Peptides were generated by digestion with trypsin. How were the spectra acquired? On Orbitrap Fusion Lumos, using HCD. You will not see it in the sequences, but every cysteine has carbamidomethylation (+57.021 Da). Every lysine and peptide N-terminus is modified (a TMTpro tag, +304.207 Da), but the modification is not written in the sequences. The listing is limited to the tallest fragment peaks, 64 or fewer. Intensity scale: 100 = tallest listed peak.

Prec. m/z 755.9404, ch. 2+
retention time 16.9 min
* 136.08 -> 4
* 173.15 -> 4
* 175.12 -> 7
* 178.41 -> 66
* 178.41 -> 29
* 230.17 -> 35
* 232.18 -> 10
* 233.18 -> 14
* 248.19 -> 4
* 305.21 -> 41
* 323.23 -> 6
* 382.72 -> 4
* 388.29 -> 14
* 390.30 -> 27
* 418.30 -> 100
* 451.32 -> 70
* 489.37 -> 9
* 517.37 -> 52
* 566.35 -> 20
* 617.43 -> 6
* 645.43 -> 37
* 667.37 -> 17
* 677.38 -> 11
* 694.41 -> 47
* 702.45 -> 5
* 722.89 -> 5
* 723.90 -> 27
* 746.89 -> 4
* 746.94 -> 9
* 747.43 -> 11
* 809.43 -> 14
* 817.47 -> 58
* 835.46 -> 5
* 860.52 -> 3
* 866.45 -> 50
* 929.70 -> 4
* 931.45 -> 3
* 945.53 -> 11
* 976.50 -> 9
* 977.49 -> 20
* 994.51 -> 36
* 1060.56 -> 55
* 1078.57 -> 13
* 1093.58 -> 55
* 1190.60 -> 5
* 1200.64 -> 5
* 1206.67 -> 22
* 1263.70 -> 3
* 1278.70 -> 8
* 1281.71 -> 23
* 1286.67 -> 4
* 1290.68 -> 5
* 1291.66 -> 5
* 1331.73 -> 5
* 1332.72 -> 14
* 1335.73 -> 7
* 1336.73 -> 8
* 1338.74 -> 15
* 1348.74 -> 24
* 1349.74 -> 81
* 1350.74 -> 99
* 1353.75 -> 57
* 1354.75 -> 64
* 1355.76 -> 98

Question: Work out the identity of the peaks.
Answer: intact tag = 305.21, a1 = 390.30, b1 = 418.30, y1 = 451.32, a2 = 489.37, b2 = 517.37, y2 = 566.35, a3 = 617.43, b3 = 645.43, y3-NH3 = 677.38, y3 = 694.41, b4 = 702.45, precursor-H2O(2+) = 746.94, precursor-NH3(2+) = 747.43, y4 = 809.43, b5 = 817.47, y5 = 866.45, b6 = 945.53, y6-H2O = 976.50, y6-NH3 = 977.49, y6 = 994.51, b7 = 1060.56, y7 = 1093.58

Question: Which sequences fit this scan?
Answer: LVQGDQDK - high, 99%